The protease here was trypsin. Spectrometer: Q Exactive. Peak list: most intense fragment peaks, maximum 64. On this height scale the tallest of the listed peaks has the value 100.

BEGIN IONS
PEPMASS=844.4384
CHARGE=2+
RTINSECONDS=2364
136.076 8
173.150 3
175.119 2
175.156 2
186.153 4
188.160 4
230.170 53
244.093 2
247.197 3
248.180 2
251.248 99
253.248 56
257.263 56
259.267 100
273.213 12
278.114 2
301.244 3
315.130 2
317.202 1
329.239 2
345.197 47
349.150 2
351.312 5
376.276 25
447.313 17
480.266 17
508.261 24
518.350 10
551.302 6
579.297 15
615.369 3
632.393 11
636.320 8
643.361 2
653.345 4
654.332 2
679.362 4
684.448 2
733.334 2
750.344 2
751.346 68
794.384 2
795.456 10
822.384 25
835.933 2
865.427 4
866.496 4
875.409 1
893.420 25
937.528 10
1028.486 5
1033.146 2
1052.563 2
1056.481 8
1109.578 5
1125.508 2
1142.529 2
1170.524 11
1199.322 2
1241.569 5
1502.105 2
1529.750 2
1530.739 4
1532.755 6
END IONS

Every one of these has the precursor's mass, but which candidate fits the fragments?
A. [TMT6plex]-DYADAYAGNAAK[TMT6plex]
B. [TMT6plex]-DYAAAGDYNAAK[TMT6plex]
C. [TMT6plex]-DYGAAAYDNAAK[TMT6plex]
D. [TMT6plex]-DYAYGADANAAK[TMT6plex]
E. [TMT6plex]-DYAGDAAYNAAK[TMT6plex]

E ([TMT6plex]-DYAGDAAYNAAK[TMT6plex]).

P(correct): 99%
Fragment annotation:
Y immonium: 136.076
intact tag: 230.170
internal AGD: 244.093
internal YN: 278.114
internal AGDA: 315.130
a(1): 317.202
b(1): 345.197
internal AYN: 349.150
y(1): 376.276
y(2): 447.313
a(2): 480.266
b(2): 508.261
y(3): 518.350
a(3): 551.302
b(3): 579.297
y(4)-NH3: 615.369
y(4): 632.393
b(4): 636.320
b(5)-H2O: 733.334
b(5): 751.346
a(6): 794.384
y(5): 795.456
b(6): 822.384
p-NH3^2+: 835.933
a(7): 865.427
y(6): 866.496
b(7)-H2O: 875.409
b(7): 893.420
y(7): 937.528
a(8): 1028.486
y(8): 1052.563
b(8): 1056.481
y(9): 1109.578
a(9): 1142.529
b(9): 1170.524
b(10): 1241.569